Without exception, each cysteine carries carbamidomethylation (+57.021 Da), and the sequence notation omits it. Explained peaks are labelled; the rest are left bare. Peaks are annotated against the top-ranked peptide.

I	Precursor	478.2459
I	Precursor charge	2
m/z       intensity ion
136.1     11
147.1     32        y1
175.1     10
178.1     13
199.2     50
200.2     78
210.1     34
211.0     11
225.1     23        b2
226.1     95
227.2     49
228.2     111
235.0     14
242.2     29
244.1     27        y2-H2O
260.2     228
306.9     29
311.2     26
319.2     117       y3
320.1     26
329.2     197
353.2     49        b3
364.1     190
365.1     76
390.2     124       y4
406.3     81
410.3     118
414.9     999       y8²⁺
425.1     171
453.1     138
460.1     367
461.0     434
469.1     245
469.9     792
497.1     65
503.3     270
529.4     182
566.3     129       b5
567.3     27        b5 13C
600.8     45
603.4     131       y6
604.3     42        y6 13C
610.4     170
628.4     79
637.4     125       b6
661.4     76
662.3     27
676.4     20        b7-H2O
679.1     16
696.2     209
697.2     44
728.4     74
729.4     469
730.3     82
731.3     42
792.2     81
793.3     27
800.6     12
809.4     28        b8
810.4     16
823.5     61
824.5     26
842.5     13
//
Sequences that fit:
#1 [Formyl]-VPQNVAGDK [0.90]
Elemental formula: C40H66N12O15 | Matched intensity: 25% | Cleavages seen: 6 of 8 | From protein: SWI/SNF global transcription activator complex subunit SWP82 (SWP82, P43554) | Position in protein: 574-582 | Organism: Saccharomyces cerevisiae | Measured neutral mass: 954.477 Da | Order not fixed by the main ion series: N4-V5, G7-D8

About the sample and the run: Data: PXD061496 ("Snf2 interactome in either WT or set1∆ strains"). The sample was sourced from Saccharomyces cerevisiae. The sample: material: Snf2-GFP affinity purification; extract: GFP nanobody pull-down, in-gel trypsin digest. The proteins had been digested by trypsin. Recorded on Orbitrap Fusion. Fragment masses are of low resolution, good to about 0.5 m/z.